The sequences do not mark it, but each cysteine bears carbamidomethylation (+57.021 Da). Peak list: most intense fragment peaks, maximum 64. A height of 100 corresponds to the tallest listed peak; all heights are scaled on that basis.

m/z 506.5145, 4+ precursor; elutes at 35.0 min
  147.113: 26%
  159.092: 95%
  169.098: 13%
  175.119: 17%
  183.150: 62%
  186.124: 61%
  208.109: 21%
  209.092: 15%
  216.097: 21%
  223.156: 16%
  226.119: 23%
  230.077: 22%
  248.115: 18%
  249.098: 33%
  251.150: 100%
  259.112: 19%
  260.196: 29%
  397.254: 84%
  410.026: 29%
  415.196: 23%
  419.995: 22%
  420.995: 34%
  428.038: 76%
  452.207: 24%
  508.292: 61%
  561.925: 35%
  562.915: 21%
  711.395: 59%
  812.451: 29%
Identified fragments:
y(1): 147.113
y(2): 260.196
y(3): 397.254
y(5): 711.395
y(6): 812.451
b(2): 186.124
b(4): 415.196
y(4)-17: 508.292
b(2)-17: 169.098
internal SQ: 216.097
internal HL-28: 223.156
internal ND: 230.077
internal HL: 251.150
internal WQH: 452.207
immonium W: 159.092
Best hit: GKNDNKPLSQETWQHLK [0.90]
PTMs: none; Monoisotopic mass: 2022.0283 Da; Mass error: +0.3 ppm; Matched intensity: 61%; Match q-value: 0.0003; Neutral mass: 2022.029 Da; Order taken from the database: G1-K2, N3-D4, N5-E11, W13-Q14

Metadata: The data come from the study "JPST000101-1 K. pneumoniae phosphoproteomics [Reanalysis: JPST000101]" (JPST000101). Derived from Klebsiella pneumoniae. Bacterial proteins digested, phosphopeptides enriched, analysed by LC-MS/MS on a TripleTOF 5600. Protease: trypsin. Which instrument? TripleTOF 5600.